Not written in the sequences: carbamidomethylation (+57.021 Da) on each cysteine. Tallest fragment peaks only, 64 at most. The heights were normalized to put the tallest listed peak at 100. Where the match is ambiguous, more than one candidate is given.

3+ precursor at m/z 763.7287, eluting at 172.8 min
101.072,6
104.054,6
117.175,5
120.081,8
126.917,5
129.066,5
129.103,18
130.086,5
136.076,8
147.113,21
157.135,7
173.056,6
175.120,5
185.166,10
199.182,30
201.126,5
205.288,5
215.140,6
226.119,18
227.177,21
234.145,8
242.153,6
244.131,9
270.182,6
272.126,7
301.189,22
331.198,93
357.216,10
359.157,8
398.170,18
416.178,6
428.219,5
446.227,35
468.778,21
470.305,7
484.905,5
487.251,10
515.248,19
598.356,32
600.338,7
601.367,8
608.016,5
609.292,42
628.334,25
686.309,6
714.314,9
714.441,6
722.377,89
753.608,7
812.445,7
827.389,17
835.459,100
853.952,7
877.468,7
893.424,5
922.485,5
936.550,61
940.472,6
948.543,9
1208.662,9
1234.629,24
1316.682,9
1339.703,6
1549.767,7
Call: GDVSGVLIAGGEN[+0.9840]GNIILYDPSK
Confidence: 0.90
Alternative assignments: GDVSGVLIAGGENGN[+0.9840]IILYDPSK 0.05
Positional isomers that this scan does not fully resolve.
Mods: deamidation on N13; Precursor error: +4.7 ppm; Matched intensity: 66%; Precursor neutral mass: 2288.164 Da; Order not shown by the fragments: G1-D2, I8-A9, G10-E12, N13-N15
Assignments for the first candidate:
- 147.113: y1
- 234.145: y2
- 331.198: y3
- 446.227: y4
- 609.292: y5
- 722.377: y6
- 835.459: y7
- 948.543: y8
- 1234.629: y11
- 173.056: b2
- 272.126: b3
- 359.157: b4
- 416.178: b5
- 515.248: b6
- 628.334: b7
- 812.445: b9
- 129.103: y1-H2O
- 130.086: y1-NH3
- 428.219: y4-H2O
- 398.170: b5-H2O
- 244.131: a3
- 487.251: a6
- 600.338: a7
- 101.072: int AG-CO
- 129.066: int AG
- 199.182: int LI-CO
- 227.177: int LI
- 242.153: int IAG
- 270.182: int GVL
- 357.216: int SGVL
- 136.076: immonium Y

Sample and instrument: The sample was sourced from Homo sapiens. The sample: strain: HMEC; material: cell line. Proteolysis was carried out with trypsin. Tandem mass spectra were obtained by HCD.